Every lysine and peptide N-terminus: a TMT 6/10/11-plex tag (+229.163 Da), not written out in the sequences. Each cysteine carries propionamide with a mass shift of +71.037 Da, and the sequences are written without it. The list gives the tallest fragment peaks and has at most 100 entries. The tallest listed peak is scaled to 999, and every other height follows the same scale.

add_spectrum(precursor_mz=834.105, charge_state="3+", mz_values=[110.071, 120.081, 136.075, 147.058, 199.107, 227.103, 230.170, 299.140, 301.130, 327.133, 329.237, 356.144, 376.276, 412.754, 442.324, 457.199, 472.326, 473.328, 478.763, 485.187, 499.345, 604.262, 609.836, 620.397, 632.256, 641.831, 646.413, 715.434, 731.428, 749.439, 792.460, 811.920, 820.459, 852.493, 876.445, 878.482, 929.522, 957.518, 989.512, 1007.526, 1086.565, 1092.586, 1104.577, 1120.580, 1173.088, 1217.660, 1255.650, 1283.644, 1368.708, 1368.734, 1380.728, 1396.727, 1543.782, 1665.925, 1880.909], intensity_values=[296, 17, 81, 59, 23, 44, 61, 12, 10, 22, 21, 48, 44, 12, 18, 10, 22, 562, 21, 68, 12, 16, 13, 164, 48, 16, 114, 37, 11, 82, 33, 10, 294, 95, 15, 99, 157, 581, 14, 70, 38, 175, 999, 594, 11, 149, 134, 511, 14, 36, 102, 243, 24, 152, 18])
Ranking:
- VLGFCHYYLPEEQ(deam)FPK: 0.99
Formula: C114[13C]8H176N22[15N]2O30S
Theoretical neutral mass: 2499.2914 Da
Bonds covered: 15 of 15
Protein match: Sodium/potassium-transporting ATPase subunit alpha-3 (Atp1a3, Q6PIC6)
Residues the ladder does not order: none
Fragment annotation:
- 1104.577: y7
- 1120.580: b7
- 957.518: b6
- 473.328: y2
- 1283.644: b8
- 110.071: Imm-H
- 820.459: b5
- 1396.727: b9
- 1092.586: a7
- 620.397: y3
- 929.522: a6
- 1217.660: y8
- 1255.650: a8
- 646.413: b4
- 1380.728: y9
- 878.482: y5
- 749.439: y4
- 136.075: Imm-Y
- 1007.526: y6
- 485.187: internal PEEQ(deam)
- 230.170: tag ion
- 356.144: internal PEE
- 632.256: internal PEEQ(deam)F
- 376.276: y1
- 227.103: internal PE
- 1086.565: y7-H2O
- 1368.734: a9
- 792.460: a5
- 1543.782: y10
- 199.107: internal PE-CO
- 327.133: internal YY
- 329.237: b1
- 442.324: b2
- 1880.909: b13
- 120.081: Imm-F
- 989.512: y6-H2O
- 499.345: b3
- 299.140: internal YY-CO
- 731.428: y4-H2O
- 811.920: b11(2+)
- 301.130: internal HY

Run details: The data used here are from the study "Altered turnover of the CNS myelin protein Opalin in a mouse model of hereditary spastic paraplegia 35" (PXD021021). In terms of species, the sample is from Mus musculus. Recorded for this sample: material: brain myelin; mixed conditions: wild type and FA2H knockout at 6, 13 and 17 months. Proteolysis was carried out with trypsin. These spectra were measured on LTQ Orbitrap Velos. Processing: isotope clusters collapsed and converted to charge 1; other peaks left as measured.